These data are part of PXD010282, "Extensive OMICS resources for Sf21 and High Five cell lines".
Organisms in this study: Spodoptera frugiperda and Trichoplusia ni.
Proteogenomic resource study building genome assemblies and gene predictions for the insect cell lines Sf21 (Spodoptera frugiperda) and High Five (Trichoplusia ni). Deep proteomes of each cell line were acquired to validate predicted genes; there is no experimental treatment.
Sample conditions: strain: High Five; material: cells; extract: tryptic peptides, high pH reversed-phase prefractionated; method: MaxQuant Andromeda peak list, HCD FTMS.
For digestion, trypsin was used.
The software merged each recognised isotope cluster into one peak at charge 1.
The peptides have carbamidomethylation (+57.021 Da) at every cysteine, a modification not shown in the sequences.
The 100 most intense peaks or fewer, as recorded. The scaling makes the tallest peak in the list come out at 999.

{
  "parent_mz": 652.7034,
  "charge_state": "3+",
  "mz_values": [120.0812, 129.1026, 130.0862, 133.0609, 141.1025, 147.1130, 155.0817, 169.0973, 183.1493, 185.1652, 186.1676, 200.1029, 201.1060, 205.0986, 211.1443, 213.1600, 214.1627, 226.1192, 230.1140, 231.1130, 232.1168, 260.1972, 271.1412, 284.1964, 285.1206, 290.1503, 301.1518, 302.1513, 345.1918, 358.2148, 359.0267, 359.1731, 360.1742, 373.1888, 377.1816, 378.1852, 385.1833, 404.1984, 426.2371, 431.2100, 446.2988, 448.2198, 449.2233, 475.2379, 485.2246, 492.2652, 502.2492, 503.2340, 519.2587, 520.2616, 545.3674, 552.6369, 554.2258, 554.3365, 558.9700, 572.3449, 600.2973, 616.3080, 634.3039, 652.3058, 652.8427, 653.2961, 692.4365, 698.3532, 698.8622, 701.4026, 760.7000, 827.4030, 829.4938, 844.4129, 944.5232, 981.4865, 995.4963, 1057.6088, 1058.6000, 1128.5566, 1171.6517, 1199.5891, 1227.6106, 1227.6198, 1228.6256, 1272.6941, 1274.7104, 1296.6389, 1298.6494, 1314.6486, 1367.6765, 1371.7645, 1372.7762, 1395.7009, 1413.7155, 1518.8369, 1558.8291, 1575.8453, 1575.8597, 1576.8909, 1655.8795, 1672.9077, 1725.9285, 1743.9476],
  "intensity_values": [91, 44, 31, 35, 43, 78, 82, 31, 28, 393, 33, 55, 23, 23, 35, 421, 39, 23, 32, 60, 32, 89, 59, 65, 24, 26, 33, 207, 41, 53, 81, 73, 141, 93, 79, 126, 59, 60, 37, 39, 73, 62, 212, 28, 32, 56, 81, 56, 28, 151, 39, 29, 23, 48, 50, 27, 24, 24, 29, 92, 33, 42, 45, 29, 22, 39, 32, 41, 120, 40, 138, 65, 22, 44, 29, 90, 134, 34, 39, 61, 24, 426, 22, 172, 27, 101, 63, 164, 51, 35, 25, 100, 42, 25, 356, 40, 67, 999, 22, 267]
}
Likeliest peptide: VLAPGFVTNLDHFVSVLK
Probability: 0.99
Lower-ranked matches: none found
Calculated monoisotopic mass: 1955.0880 Da | Explained intensity: 59% | Neutral mass: 1955.088 Da | Order not fixed by the main ion series: V1-L2, S15-V16
Assignments:
imm. F	120.0812
y1-18	129.1026
y1-17	130.0862
internal AP-28	141.1025
y1	147.1130
internal PG	155.0817
internal AP	169.0973
a2	185.1652
a2 iso1	186.1676
internal GF	205.0986
b2	213.1600
b2 iso1	214.1627
internal APG	226.1192
y2	260.1972
b3	284.1964
internal PGF	302.1513
internal APGF	373.1888
y4	446.2988
y5	545.3674
internal PGFVTN	616.3080
y6	692.4365
y7	829.4938
y8	944.5232
y9	1057.6088
y10	1171.6517
y11	1272.6941
y12	1371.7645
y12 iso1	1372.7762
y13	1518.8369
y14-17	1558.8291
y14	1575.8597
y15-17	1655.8795
y15	1672.9077
y16-18	1725.9285
y16	1743.9476